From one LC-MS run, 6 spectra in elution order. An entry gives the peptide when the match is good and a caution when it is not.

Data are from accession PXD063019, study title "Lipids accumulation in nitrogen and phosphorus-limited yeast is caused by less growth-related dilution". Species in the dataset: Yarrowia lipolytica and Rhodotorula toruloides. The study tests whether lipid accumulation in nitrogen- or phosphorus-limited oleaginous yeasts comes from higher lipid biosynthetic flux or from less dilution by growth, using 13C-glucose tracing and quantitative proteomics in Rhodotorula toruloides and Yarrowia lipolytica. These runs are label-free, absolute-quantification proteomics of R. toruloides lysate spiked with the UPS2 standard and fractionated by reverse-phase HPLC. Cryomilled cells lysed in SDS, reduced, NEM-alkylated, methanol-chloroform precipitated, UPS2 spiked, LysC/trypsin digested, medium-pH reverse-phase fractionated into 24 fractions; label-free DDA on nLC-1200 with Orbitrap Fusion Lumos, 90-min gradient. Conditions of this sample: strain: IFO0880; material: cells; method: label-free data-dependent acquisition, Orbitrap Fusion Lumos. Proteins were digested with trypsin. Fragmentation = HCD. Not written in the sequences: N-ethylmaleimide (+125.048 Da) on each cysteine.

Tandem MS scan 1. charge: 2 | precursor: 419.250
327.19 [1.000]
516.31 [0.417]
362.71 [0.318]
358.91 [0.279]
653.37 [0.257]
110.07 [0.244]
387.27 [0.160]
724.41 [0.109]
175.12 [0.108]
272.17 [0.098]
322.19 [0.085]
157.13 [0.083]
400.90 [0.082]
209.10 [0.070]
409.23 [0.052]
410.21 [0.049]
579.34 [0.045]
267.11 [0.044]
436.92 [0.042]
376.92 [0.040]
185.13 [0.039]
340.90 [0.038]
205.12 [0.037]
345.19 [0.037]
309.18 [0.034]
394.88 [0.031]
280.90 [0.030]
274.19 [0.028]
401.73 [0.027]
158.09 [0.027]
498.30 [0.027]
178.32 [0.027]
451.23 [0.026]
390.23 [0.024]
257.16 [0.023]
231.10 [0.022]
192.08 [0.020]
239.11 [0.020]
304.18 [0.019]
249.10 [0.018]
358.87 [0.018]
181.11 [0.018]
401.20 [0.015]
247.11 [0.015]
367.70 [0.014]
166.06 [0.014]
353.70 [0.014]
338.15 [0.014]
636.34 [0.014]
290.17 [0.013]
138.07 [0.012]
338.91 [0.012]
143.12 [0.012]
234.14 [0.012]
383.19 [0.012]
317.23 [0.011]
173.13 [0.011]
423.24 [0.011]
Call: LAHELVR
Certainty: 90%
Alternative assignments: n/a
Cleavages seen: 6 of 6; Stretches of unproven order: none
Peak labels: H immonium 110.07 | a2 157.13 | y1-NH3 158.09 | y1 175.12 | int AH-CO 181.11 | b2 185.13 | int AH 209.10 | int HE-CO 239.11 | int HE-H2O 249.10 | y2-NH3 257.16 | int HE 267.11 | y2 274.19 | b3-H2O 304.18 | b3 322.19 | y5++ 327.19 | int AHE 338.15 | y6-H2O++ 353.70 | y6++ 362.71 | y3 387.27 | b4 451.23 | y4-H2O 498.30 | y4 516.31 | y5 653.37 | y6 724.41

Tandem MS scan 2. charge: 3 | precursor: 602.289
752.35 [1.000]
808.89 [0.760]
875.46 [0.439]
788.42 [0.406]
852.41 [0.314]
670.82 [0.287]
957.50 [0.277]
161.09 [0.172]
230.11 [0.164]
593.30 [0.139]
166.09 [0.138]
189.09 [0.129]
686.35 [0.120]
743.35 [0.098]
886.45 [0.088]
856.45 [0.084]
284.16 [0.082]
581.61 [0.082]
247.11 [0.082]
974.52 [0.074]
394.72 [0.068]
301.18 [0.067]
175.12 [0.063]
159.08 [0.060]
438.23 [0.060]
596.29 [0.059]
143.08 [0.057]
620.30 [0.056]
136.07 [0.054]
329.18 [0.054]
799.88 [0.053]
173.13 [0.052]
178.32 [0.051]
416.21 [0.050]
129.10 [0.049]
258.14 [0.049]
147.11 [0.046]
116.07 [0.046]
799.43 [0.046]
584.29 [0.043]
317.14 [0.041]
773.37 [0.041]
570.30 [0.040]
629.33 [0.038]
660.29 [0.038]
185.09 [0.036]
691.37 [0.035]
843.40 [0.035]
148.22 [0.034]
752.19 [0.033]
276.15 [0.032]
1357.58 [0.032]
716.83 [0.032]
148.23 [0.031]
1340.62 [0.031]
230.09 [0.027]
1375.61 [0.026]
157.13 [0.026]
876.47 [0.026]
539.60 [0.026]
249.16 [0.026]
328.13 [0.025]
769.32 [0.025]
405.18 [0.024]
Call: no reliable match

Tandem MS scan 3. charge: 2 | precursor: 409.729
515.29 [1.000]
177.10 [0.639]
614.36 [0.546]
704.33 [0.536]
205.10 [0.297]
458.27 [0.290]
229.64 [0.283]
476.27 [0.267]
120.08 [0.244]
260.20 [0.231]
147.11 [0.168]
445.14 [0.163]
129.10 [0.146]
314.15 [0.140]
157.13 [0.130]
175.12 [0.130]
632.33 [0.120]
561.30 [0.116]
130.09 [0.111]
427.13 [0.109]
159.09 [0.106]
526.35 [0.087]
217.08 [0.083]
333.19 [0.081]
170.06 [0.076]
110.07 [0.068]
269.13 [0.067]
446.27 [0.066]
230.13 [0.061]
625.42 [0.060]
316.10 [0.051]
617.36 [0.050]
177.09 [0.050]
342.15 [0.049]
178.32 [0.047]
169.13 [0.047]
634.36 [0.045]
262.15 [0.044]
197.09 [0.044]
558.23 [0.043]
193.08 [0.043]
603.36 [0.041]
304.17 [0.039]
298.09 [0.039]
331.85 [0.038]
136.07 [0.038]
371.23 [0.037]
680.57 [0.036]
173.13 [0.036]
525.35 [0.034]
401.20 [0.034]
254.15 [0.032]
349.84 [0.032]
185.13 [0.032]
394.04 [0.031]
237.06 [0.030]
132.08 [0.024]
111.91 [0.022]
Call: GFVGPVSR
Certainty: 70%
Alternative assignments: another sequence or form (prob. 30%)
Peak labels: F immonium 120.08 | y1 175.12 | a2 177.10 | b2 205.10 | y4++ 229.64 | int VGP 254.15 | y2 262.15 | b3 304.17 | y4 458.27 | y5 515.29 | y6 614.36
Apparently also in the isolation window: WADISAR/2 at m/z 409.71, with y3 333.19 | y4 446.27 | y5 561.30 | y6 632.33

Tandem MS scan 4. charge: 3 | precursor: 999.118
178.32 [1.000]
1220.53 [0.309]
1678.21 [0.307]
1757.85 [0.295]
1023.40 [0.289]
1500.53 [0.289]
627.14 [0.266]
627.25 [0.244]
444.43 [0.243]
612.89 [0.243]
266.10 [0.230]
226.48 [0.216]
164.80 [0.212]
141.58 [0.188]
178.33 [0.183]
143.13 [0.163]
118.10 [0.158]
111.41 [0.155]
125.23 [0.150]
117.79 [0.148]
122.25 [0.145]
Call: no confident match

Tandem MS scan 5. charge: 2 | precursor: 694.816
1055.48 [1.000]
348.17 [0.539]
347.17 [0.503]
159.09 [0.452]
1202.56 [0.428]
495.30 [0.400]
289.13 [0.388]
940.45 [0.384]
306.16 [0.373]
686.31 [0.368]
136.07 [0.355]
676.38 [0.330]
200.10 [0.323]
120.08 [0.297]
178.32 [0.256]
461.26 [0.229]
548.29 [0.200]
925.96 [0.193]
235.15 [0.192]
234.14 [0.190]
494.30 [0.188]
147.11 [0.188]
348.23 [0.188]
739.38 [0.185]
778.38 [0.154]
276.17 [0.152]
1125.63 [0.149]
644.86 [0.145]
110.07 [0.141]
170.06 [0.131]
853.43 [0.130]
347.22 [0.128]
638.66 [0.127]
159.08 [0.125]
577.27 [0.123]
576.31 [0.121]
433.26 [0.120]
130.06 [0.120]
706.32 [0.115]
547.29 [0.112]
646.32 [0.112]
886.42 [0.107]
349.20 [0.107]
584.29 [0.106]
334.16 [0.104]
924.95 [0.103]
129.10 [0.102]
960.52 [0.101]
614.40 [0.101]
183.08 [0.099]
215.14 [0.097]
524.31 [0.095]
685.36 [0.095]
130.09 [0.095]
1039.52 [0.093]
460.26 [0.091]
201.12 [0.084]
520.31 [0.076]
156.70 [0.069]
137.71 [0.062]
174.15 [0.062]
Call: not identified

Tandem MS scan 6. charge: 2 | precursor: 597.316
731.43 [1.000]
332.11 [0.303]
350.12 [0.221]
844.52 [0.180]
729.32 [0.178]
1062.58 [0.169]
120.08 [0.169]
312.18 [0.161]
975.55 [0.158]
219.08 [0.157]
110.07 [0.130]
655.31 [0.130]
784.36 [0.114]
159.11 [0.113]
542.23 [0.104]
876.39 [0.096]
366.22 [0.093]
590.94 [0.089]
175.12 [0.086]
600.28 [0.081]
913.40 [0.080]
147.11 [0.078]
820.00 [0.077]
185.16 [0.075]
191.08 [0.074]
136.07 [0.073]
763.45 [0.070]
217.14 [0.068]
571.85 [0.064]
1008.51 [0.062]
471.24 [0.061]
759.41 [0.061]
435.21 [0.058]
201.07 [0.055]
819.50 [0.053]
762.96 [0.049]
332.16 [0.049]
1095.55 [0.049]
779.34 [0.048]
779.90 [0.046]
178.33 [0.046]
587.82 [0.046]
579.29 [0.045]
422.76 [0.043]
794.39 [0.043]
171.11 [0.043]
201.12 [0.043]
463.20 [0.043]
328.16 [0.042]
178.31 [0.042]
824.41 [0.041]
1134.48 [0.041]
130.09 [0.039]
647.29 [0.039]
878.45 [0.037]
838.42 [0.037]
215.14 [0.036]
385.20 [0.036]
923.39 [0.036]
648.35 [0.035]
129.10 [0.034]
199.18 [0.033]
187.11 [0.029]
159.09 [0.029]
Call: MSMLPVSTISK
Certainty: 90%
Alternative assignments: n/a
Cleavages seen: 5 of 10; Stretches of unproven order: P5-S10
Peak labels: y1-H2O 129.10 | y1-NH3 130.09 | y1 147.11 | int VS-CO 159.11 | int VS 187.11 | a2 191.08 | b2-H2O 201.07 | int IS 201.12 | int TI 215.14 | b2 219.08 | b3-H2O 332.11 | b3 350.12 | y7++ 366.22 | y8++ 422.76 | a4 435.21 | b4 463.20 | y7 731.43 | y8 844.52 | y9 975.55 | y10 1062.58